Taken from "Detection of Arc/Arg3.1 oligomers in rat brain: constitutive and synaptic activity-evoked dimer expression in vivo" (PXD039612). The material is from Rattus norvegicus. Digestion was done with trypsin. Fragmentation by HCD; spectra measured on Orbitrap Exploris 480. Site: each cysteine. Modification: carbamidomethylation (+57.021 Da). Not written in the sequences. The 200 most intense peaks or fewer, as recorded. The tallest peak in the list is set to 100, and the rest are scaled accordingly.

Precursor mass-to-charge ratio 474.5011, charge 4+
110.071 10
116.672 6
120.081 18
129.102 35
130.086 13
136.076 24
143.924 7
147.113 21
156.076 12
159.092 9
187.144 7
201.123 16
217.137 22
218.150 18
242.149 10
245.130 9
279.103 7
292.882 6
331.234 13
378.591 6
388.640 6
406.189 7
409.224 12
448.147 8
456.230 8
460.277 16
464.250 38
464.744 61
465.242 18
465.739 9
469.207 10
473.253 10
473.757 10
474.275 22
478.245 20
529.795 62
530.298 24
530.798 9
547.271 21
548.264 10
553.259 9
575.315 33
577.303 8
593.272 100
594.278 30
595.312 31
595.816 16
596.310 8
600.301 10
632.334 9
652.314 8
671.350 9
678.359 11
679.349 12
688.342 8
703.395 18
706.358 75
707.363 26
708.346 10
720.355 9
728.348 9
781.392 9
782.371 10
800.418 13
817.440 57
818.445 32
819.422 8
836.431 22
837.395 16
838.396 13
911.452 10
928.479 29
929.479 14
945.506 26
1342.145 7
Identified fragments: 593.272 is b4, 706.358 is b5, 529.795 is y9^2, 464.744 is y8-17^2, 817.440 is y7, 464.250 is y8-18^2, 129.102 is y1-18, 818.445 is y7 isotope, 595.312 is y10^2, 594.278 is b4 isotope, 928.479 is y8-17, 707.363 is b5 isotope, 945.506 is y8, 136.076 is Y immonium, 530.298 is y9^2 isotope, 217.137 is internal LM-28, 147.113 is y1, 478.245 is b3, 465.242 is y8-17^2 isotope, 218.150 is y2, 703.395 is y6, 460.277 is y4, 837.395 is b6, 201.123 is y2-17, 595.816 is y10^2 isotope, 929.479 is y8-17 isotope, 800.418 is y7-17, 130.086 is y1-17, 838.396 is b6 isotope, 331.234 is y3, 409.224 is y7^2, 678.359 is a5, 242.149 is internal IQ, 465.739 is y8-17^2 2nd isotope, 159.092 is W immonium, 530.798 is y9^2 2nd isotope, 245.130 is internal LM, 632.334 is precursor^3, 688.342 is b5-18
Top hit: KWYDLMIQNKDELAK - firm, 99%
Calculated mass: 1893.9659 Da
Intensity explained: 72%
Cleavages seen: 11 of 14
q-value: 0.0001
Protein match: Succinate-semialdehyde dehydrogenase, mitochondrial (Aldh5a1, P51650)
Order taken from the database: K1-Y3, K10-D11